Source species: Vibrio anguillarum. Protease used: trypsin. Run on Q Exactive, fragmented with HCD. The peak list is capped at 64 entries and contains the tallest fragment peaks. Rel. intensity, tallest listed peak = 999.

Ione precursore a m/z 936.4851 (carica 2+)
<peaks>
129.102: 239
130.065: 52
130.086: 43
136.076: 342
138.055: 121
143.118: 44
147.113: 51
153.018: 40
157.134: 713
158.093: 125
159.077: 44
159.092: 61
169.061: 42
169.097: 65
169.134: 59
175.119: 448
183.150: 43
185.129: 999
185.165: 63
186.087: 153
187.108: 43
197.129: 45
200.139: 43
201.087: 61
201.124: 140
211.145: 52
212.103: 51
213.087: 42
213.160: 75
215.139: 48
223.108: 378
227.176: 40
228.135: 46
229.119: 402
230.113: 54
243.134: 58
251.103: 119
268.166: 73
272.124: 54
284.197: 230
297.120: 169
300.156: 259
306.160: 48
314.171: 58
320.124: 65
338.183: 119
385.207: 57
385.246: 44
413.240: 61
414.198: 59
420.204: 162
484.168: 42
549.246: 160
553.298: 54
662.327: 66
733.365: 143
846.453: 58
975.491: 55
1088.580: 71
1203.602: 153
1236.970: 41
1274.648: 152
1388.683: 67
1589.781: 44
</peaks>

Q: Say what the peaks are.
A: y1 at 175.119; y2 at 306.160; y3 at 420.204; y4 at 549.246; y5 at 662.327; y6 at 733.365; y7 at 846.453; y8 at 975.491; y9 at 1088.580; y10 at 1203.602; y11 at 1274.648; y12 at 1388.683; b2 at 185.129; b3 at 284.197; b4 at 413.240; y1-NH3 at 158.093; a2 at 157.134; a4 at 385.246; internal-LV-CO at 185.165; internal-AN at 186.087; internal-EA at 201.087; internal-VE-CO at 201.124; internal-LV at 213.160; internal-IE-CO at 215.139; internal-VE at 229.119; internal-IE at 243.134; internal-VEA at 300.156; internal-ELA at 314.171; internal-VEAN at 414.198

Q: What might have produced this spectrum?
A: ALVEANADIELAIENMR
Match confidence: 0.99

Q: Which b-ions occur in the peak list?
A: b2, b3 and b4.

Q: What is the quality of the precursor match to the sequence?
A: The error is +5.2 ppm, given a calculated m/z of 936.4802.

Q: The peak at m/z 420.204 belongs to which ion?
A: m/z: 420.204 | Ion: y3 | Description: the last 3 residues (NMR), charge 1+

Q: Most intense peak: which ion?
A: At m/z 185.129: b2, corresponding to the first 2 residues (AL), charge 1+.